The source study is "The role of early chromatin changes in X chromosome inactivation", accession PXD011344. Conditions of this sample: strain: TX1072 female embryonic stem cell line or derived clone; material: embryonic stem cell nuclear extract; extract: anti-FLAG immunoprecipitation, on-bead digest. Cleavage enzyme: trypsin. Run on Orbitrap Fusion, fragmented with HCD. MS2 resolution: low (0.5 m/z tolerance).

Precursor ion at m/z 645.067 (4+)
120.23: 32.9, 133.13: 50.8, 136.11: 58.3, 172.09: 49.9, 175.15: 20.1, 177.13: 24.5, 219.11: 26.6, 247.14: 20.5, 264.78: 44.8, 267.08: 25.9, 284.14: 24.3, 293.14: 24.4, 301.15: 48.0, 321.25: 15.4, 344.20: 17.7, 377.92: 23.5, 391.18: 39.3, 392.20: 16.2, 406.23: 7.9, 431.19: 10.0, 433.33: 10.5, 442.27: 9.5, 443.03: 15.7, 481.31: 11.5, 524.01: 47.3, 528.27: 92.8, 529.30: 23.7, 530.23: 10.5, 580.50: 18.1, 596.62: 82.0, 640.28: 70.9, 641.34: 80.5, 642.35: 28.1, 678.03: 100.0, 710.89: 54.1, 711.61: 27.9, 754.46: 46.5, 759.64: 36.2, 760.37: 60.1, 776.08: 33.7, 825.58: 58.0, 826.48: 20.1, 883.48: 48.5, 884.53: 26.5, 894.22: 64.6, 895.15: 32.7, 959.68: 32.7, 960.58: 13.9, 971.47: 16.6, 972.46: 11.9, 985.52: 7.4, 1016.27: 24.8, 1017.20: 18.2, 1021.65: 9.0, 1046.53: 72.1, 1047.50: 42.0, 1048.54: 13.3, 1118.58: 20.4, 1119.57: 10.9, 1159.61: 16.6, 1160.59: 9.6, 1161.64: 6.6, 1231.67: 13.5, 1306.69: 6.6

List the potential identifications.
1. NGEFVLMHVDEFIYELLHSER, probability 0.99

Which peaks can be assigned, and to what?
y1 at 175.15; y3 at 391.18; y4 at 528.27; y4++ at 264.78; y5 at 641.34; y5++ at 321.25; y6 at 754.46; y6++ at 377.92; y7 at 883.48; y7++ at 442.27; y8 at 1046.53; y8++ at 524.01; y9 at 1159.61; y9++ at 580.50; y10 at 1306.69; y12++ at 776.08; y13++ at 825.58; y14++ at 894.22; y14+++ at 596.62; y15++ at 959.68; y16++ at 1016.27; y16+++ at 678.03; y17+++ at 710.89; b2 at 172.09; b3 at 301.15; b3-NH3 at 284.14; b4-NH3 at 431.19; F immonium at 120.23; Y immonium at 136.11; y7 iso1 at 884.53; y8 iso1 at 1047.50; y9 iso1 at 1160.59

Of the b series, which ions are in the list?
b2 and b3.

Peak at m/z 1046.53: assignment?
For m/z 1046.53, the assignment is y8: the last 8 residues (YELLHSER), charge 1+.

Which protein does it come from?
Pre-mRNA-splicing factor 38A (Prpf38a, Q4FK66), residues 136 to 156.

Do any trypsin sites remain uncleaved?
Missed cleavages: none.